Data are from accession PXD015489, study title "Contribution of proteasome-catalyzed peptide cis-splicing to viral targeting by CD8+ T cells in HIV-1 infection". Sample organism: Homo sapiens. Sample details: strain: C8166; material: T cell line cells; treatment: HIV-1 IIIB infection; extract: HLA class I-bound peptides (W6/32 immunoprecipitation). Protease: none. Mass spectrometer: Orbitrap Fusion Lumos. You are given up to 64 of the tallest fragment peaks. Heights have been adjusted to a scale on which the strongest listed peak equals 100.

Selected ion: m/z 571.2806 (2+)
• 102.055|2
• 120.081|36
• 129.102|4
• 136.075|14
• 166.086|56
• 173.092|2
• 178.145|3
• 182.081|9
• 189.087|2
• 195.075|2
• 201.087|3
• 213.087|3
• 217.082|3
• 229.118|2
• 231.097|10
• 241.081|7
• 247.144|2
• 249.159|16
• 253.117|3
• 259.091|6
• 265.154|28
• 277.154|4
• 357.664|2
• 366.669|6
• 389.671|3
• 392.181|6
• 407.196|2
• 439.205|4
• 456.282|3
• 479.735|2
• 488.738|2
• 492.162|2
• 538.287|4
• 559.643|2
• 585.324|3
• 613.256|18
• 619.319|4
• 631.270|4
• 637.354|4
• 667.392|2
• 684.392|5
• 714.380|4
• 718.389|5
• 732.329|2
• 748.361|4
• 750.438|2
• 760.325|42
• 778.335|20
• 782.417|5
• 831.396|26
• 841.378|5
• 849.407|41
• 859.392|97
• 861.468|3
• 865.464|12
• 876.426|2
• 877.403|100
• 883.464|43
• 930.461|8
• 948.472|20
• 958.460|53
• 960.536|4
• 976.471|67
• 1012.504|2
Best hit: EETDRFVVF (confidence 99%)
Modified residues: none; Theoretical neutral mass: 1140.5451 Da; Matched intensity: 79%; Backbone bonds with an ion: 8 of 8; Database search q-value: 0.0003; Protein match: Bridge-like lipid transfer protein family member 2 (BLTP2, Q14667); Location: 1541-1549; Order not fixed by the main ion series: none
Explained peaks: 102.055: a1, 120.081: Imm-F, 166.086: y1, 189.087: internal TD-CO, 217.082: internal TD, 231.097: a2, 241.081: b2-H2O, 247.144: y2-H2O, 259.091: b2, 265.154: y2, 389.671: b6++, 439.205: b7++, 479.735: b8-H2O++, 488.738: b8++, 613.256: b5-H2O, 631.270: b5, 667.392: y5, 760.325: b6-H2O, 778.335: b6, 782.417: y6, 849.407: a7, 859.392: b7-H2O, 877.403: b7, 883.464: y7, 948.472: a8, 958.460: b8-H2O, 976.471: b8, 1012.504: y8